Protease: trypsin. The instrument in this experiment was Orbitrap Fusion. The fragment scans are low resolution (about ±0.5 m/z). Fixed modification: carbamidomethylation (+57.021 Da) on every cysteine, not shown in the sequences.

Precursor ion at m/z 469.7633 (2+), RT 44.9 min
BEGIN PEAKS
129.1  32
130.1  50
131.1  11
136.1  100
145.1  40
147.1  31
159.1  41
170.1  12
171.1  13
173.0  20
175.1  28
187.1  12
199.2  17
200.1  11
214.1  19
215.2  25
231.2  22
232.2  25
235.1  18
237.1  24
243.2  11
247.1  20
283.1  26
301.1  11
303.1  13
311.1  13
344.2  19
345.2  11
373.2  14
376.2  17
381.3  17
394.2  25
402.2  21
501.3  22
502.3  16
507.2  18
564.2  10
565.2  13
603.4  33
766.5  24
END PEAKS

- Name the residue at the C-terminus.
  K, that is, lysine.

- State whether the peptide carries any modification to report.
  No modification to report.

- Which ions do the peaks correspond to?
  y1 (147.1); y3 (373.2); y5 (603.4); y6 (766.5); b2 (173.0); y1-H2O (129.1); y1-NH3 (130.1); a2 (145.1); Y immonium (136.1)

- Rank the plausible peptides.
  ATYTELLK
ID confidence: 0.99

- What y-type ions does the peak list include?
  y1, y3, y5 and y6.